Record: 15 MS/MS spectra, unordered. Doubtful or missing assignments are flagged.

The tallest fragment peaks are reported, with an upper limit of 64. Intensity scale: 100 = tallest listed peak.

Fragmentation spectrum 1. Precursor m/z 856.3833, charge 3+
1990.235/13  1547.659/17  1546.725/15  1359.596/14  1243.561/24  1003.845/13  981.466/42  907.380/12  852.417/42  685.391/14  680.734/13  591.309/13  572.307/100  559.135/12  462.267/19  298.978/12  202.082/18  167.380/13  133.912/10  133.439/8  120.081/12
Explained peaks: 120.08 imm(F) | 462.27 y4 | 591.31 y5 | 852.42 y7 | 907.38 b9 | 981.47 y8 | 1243.56 y10
What it could be:
1. SSQSMESGIISTDDFENFETSVR at M+1, 0.90
Protein match: Uncharacterized protein LOC113492127 isoform X1 (LOC113492127, A0A7E5VAF0)

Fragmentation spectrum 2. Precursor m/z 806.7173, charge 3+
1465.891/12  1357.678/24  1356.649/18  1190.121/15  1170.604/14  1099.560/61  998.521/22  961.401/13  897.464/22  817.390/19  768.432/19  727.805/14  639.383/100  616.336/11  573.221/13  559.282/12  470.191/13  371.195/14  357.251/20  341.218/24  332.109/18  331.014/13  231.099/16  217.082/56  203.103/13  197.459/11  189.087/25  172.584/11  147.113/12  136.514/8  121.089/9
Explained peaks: 147.11 y1 | 189.09 a2 | 203.10 internal TT | 217.08 b2 | 231.10 internal TE | 332.11 b3 | 357.25 y3 | 371.20 internal APTT | 470.19 internal EEPN | 573.22 b6-H2O | 639.38 y6 | 768.43 y7 | 897.46 y8 | 961.40 b10 | 998.52 y9 | 1099.56 y10 | 1170.60 y11 | 1356.65 y13
What it could be:
1. SEDTSAPTTAVADATTEEPNAPIK at M+2, 0.99
Protein match: Inter-alpha-trypsin inhibitor heavy chain H4-like isoform X1 (LOC113492781, A0A7E5VDC6)

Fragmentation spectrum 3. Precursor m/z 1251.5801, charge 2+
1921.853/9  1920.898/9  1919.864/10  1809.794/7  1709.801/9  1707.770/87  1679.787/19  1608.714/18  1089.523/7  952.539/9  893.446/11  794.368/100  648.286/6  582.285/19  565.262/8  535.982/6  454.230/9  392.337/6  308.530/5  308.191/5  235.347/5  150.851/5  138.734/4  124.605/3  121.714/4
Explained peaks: 454.23 y4 | 565.26 y5-NH3 | 582.29 y5 | 794.37 y7 | 893.45 y8 | 1608.71 b13 | 1679.79 a14 | 1707.77 b14 | 1919.86 b16
What it could be:
1. LLEDEQDRDMSYIVPDQGSYK at M+1, 0.60

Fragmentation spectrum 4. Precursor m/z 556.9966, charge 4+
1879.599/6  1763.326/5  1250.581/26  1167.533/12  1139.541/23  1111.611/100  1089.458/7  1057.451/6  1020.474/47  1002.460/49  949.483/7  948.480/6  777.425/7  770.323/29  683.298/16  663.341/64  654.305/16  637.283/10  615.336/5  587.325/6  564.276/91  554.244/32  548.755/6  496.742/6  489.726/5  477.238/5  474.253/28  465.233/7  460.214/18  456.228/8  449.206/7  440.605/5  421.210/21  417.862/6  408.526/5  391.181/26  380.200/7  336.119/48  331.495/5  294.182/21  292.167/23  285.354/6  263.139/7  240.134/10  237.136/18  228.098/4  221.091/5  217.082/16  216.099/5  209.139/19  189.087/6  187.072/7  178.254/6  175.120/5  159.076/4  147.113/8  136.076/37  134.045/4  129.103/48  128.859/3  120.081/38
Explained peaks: 120.08 imm(F) | 134.05 y1 | 136.08 imm(Y) | 209.14 a2 | 237.14 b2 | 380.20 b7²⁺ | 391.18 y3 | 421.21 internal EYK | 460.21 b8²⁺ | 554.24 y4 | 615.34 b5 | 654.31 b12-H2O²⁺ | 683.30 y5 | 770.32 y6 | 1002.46 b9-H2O | 1020.47 b9 | 1057.45 y9 | 1139.54 a10 | 1167.53 b10 | 1250.58 b11-H2O
What it could be:
1. HVIQHSGC[Carbamidomethyl]TFTGESEYKED at M+1, 0.99
Protein match: Adenosine kinase (LOC113503681, A0A7E5WMF2)

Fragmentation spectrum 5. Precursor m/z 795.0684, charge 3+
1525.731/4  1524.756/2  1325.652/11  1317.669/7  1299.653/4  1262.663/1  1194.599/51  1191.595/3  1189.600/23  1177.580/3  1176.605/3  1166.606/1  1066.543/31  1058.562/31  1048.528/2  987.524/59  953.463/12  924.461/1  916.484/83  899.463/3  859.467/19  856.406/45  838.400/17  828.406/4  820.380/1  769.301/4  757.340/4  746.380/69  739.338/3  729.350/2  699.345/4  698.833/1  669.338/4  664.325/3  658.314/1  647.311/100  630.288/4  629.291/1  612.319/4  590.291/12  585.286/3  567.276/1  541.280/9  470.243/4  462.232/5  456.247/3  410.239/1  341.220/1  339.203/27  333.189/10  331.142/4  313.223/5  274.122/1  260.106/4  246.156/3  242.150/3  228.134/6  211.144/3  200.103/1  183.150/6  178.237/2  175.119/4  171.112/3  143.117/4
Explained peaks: 143.12 a2 | 171.11 b2 | 175.12 y1 | 183.15 internal PI-CO | 200.10 internal AAG | 211.14 internal PI | 228.13 b3 | 242.15 internal IQ | 246.16 y2 | 260.11 internal QM | 274.12 internal MAA | 313.22 a4 | 331.14 internal QMA | 333.19 y3 | 339.20 internal PIQ | 341.22 b4 | 456.25 b5 | 462.23 y4 | 470.24 internal PIQM | 541.28 internal PIQMA | 567.28 b6-H2O | 585.29 b6 | 590.29 y5 | 612.32 internal PIQMAA | 630.29 y6-NH3 | 647.31 y6 | 729.35 y7-NH3 | 746.38 y7 | 757.34 b8 | 838.40 b9-H2O | 856.41 b9 | 859.47 y8 | 899.46 y9-NH3 | 916.48 y9 | 953.46 b10 | 987.52 y10 | 1048.53 b11-H2O | 1058.56 y11 | 1066.54 b11 | 1166.61 a12 | 1176.61 b12-H2O | 1177.58 b12-NH3 | 1189.60 y12 | 1194.60 b12 | 1299.65 y13-H2O | 1317.67 y13 | 1325.65 b13 | 1524.76 b16
What it could be:
1. GLGLDEN[Deamidated]GVPIQMAAGLVGQESAR, 0.98
Precursor error: -0.7 ppm

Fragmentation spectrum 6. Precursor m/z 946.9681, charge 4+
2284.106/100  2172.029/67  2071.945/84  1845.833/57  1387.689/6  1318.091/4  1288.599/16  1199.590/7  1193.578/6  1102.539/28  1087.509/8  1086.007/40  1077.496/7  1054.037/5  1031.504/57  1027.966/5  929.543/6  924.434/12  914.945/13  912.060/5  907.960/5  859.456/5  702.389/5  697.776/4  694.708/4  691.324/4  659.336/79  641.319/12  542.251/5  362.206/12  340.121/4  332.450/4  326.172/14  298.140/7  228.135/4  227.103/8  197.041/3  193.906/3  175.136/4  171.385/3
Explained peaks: 227.10 internal PE | 228.14 internal NI | 298.14 internal PAE | 326.17 internal VPE | 340.12 b3-H2O | 362.21 y3 | 641.32 y6-H2O | 659.34 y6 | 691.32 b18³⁺ | 859.46 y8 | 1027.97 b18-NH3²⁺ | 1031.50 y10 | 1077.50 b19-NH3²⁺ | 1086.01 b19²⁺ | 1102.54 y11 | 1288.60 y13 | 1387.69 y14 | 1845.83 b16 | 2071.95 b18 | 2284.11 b20
What it could be:
1. ENNIEM[Oxidation]DSKKPESEVVPEVIIVDAAGDSLPAETNK at M+1, 0.85
Protein match: Uncharacterized protein LOC113493835 (LOC113493835, A0A7E5VHI4)

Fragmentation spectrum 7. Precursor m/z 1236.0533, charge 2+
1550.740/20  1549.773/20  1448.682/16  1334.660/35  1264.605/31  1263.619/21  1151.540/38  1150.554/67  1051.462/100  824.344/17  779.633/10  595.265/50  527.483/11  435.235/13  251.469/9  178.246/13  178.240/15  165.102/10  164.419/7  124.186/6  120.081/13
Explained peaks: 120.08 imm(F) | 435.24 y3 | 595.27 y4 | 824.34 y6 | 1051.46 y8 | 1263.62 y10 | 1334.66 y11 | 1448.68 y12 | 1549.77 y13
What it could be:
1. FQSGDEQETNAIVNLNDC[Carbamidomethyl]PYR at M+1, 0.90
Protein match: LOW QUALITY PROTEIN: laminin subunit alpha (LOC113499980, A0A7E5W722)

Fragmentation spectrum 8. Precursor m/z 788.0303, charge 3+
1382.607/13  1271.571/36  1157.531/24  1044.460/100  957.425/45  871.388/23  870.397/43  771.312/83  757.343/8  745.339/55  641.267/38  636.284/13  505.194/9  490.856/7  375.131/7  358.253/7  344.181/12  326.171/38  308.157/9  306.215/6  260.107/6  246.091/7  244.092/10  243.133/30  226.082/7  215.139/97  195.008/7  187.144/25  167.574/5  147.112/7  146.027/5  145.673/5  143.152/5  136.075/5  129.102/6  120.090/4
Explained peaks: 129.10 y1-H2O | 147.11 y1 | 215.14 a2 | 226.08 internal EN-H2O | 243.13 b2 | 244.09 internal EN | 246.09 internal NM | 260.11 internal MQ | 326.17 b3-H2O | 344.18 b3 | 375.13 internal ENM | 636.28 y6 | 757.34 y14-NH3²⁺ | 870.40 y8 | 957.43 y9 | 1044.46 y10 | 1157.53 y11 | 1271.57 y12 | 1382.61 y13-NH3
What it could be:
1. EITLENMMQNISSPHEDSASK at M+1, 0.90
Protein match: Uncharacterized protein LOC113502899 isoform X1 (LOC113502899, A0A7E5WI57)

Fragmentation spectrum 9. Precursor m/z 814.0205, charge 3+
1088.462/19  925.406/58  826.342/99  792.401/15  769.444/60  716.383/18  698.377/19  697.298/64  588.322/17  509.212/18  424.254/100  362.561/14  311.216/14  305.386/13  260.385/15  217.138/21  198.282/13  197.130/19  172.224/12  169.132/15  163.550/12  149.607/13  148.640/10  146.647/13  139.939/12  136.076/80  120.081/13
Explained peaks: 120.08 imm(F) | 136.08 imm(Y) | 217.14 a2 | 509.21 y4 | 697.30 y6 | 826.34 y7 | 925.41 y8 | 1088.46 y9
What it could be:
1. LMNSDFNAEDLTYVETSSSC[Carbamidomethyl]R at M+1, 0.90
Protein match: Heat shock 70 kDa protein 14 (LOC113505648, A0A7E5WVR9)

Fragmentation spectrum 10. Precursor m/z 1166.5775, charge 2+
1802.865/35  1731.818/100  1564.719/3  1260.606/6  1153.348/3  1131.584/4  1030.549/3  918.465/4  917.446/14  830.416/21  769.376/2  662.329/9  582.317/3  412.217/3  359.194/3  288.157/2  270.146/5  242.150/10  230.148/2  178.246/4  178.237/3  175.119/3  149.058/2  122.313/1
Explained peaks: 175.12 y1 | 242.15 b2 | 270.15 internal TSV-H2O | 288.16 internal TSV | 359.19 internal TSVA | 412.22 b4-H2O | 582.32 b6-H2O | 662.33 y5 | 830.42 y7 | 917.45 y8 | 1030.55 y9 | 1131.58 y10 | 1260.61 y11 | 1731.82 y16 | 1802.87 y17
What it could be:
1. LQTSVAPASSEETLSPAPQFDR at M+1, 0.90

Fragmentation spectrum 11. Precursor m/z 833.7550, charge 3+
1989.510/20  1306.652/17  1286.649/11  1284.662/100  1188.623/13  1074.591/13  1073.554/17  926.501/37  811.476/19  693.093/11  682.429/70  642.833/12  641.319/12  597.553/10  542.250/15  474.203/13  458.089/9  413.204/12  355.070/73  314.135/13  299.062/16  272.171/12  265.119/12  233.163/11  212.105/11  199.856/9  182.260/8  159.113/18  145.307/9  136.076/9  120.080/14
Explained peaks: 120.08 imm(F) | 159.11 a2 | 212.11 internal PN | 272.17 y2 | 314.14 internal PSE | 413.20 internal VPSE | 474.20 internal PNFD | 542.25 internal PSEVE | 641.32 internal PSEVEV | 642.83 y11²⁺ | 682.43 y6 | 811.48 y7 | 926.50 y8 | 1073.55 y9 | 1284.66 y11
What it could be:
1. SVPSEVEVATSQPNFDEPLTVPR at M+1, 0.90
Protein match: Large subunit GTPase 1 homolog (LOC113497577, A0A7E5VXX6)

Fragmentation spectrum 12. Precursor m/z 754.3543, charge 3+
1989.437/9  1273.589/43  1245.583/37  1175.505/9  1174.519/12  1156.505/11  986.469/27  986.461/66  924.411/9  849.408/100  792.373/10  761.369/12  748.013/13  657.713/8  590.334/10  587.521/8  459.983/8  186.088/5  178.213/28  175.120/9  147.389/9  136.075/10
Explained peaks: 136.08 imm(Y) | 175.12 y1 | 748.01 precursor-NH3³⁺ | 849.41 y9 | 986.47 y10 | 1156.51 b9-H2O | 1174.52 b9 | 1273.59 b10
What it could be:
1. IFDRNDYYSVHGSDATTAAR at M+2, 0.90

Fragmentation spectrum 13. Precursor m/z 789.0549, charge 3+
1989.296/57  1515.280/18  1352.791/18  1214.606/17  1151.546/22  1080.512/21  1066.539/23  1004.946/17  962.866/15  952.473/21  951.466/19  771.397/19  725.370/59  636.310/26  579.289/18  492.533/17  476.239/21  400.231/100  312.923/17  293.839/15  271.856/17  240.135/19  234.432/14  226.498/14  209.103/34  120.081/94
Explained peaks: 120.08 imm(F) | 209.10 b2 | 400.23 y3 | 476.24 b9²⁺ | 579.29 b5 | 636.31 b6 | 725.37 y6 | 951.47 b9 | 952.47 b9 13C | 1066.54 y9 | 1080.51 b10 | 1151.55 b11
What it could be:
1. HAELQGPFAEAFNNLSTHPQR at M+1, 0.90
Protein match: Probable E3 ubiquitin-protein ligase HERC4 isoform X1 (LOC113500446, A0A7E5W999)

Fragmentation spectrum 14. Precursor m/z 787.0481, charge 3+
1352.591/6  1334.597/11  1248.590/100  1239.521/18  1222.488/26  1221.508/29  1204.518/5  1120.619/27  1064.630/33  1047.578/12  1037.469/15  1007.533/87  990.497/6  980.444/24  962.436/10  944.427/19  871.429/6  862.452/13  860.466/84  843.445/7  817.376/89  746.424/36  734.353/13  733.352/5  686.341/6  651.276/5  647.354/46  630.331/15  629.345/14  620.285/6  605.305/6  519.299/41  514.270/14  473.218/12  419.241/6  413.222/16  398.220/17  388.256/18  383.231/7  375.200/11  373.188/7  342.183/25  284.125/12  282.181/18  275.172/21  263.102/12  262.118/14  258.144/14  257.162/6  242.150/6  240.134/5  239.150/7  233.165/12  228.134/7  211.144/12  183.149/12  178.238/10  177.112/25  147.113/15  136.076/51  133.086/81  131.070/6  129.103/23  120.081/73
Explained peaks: 120.08 imm(F) | 129.10 y1-H2O | 136.08 imm(Y) | 147.11 y1 | 183.15 internal PL-CO | 211.14 internal PL | 228.13 internal VQ | 242.15 internal LQ | 257.16 y2-H2O | 258.14 y2-NH3 | 262.12 internal FN | 275.17 y2 | 282.18 internal PLA | 342.18 b3 | 373.19 internal QML | 375.20 internal LFN | 383.23 internal PLAT | 388.26 y3 | 413.22 b4 | 473.22 internal NVQM | 514.27 b5 | 519.30 y4 | 630.33 y5-NH3 | 647.35 y5 | 746.42 y6 | 817.38 b8 | 843.45 y7-NH3 | 860.47 y7 | 962.44 b9-H2O | 980.44 b9 | 1007.53 y8 | 1037.47 b10 | 1120.62 y9 | 1221.51 b12-H2O | 1222.49 b12-NH3 | 1239.52 b12 | 1334.60 b13-H2O
What it could be:
1. MPLATSTDYGN[Deamidated]SLFNVQMLQK, 0.90
Precursor error: -0.5 ppm | Protein match: Spectrin beta chain (LOC113495669, A0A7E5VQ84)

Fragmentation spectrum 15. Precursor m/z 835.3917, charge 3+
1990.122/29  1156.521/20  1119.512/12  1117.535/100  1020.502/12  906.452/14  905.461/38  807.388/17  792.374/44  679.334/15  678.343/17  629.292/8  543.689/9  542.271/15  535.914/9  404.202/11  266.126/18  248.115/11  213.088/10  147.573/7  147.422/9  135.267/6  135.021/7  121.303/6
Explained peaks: 213.09 internal PD | 248.12 b3-H2O | 266.13 b3 | 404.20 b7²⁺ | 542.27 b5 | 629.29 b11²⁺ | 678.34 y5 | 679.33 b6 | 792.37 y6 | 807.39 b7 | 905.46 y7 | 1020.50 y8 | 1117.54 y9 | 1156.52 b10
What it could be:
1. GAHYLHQYGETQPDLNFNNQR at M+2, 0.99
Protein match: alpha-glucosidase (LOC113492491, A0A7E5VBV1)

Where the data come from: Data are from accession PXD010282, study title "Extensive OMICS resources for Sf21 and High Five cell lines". Organisms in this study: Spodoptera frugiperda and Trichoplusia ni. The proteins were cleaved with trypsin. Multiply charged fragments may be listed at their singly charged m/z, since the data were charge-deconvoluted.